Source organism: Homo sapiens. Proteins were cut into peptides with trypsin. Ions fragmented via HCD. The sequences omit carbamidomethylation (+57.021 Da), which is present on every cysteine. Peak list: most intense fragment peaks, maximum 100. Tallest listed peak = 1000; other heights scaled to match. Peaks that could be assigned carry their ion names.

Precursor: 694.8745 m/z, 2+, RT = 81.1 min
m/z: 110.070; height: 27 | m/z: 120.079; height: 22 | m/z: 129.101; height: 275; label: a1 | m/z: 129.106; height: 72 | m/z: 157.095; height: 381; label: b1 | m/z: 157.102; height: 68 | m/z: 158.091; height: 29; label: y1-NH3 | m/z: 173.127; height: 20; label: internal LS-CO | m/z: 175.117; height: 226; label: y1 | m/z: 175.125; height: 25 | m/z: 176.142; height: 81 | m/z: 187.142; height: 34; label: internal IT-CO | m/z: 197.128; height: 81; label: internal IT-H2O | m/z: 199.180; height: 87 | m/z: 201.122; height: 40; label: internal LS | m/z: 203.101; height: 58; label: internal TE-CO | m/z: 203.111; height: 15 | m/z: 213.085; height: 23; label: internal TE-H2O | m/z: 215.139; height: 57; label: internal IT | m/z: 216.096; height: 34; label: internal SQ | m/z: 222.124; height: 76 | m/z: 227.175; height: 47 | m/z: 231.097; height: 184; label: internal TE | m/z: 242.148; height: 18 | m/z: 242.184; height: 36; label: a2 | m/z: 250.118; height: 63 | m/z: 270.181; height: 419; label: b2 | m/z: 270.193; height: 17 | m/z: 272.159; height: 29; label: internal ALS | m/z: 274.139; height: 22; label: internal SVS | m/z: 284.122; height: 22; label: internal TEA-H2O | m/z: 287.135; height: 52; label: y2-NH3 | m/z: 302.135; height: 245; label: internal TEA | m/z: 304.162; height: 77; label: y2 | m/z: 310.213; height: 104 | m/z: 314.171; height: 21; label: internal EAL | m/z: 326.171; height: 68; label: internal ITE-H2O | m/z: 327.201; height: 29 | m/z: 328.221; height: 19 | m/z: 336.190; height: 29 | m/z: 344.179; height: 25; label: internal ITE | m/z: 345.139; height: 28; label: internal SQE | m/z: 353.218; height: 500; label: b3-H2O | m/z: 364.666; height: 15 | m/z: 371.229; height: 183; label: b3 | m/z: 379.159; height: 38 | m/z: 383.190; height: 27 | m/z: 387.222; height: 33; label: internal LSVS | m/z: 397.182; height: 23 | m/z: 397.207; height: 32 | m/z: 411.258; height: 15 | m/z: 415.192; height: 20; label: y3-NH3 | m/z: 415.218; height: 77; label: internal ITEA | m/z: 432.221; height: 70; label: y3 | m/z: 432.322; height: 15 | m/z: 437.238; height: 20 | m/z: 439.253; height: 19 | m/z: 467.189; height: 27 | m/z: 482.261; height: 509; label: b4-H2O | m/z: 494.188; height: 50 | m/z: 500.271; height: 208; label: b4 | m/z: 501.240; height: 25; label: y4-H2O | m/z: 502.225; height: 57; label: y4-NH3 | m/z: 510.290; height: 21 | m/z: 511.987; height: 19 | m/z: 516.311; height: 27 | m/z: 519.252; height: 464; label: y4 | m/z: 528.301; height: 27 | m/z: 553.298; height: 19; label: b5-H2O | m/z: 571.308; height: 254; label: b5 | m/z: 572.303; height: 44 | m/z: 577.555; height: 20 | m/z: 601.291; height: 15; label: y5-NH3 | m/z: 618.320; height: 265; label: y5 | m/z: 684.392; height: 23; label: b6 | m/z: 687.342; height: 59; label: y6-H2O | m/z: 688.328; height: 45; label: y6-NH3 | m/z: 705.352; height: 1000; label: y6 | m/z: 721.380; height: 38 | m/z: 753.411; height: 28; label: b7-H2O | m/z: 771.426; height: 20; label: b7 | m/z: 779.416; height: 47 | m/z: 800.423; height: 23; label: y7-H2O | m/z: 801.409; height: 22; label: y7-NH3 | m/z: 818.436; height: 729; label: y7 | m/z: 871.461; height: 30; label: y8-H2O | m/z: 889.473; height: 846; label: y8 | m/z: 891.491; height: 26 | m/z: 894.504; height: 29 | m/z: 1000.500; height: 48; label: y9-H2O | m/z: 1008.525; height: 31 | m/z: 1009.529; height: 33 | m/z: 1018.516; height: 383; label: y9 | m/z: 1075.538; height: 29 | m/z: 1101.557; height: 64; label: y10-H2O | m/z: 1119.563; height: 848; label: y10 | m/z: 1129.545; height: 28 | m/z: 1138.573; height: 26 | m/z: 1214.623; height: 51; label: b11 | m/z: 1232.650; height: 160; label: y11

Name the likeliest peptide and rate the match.
1) [Carbamyl]-LITEALSVSQER - high

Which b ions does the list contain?
b1, b2, b3, b4, b5, b6, b7 and b11.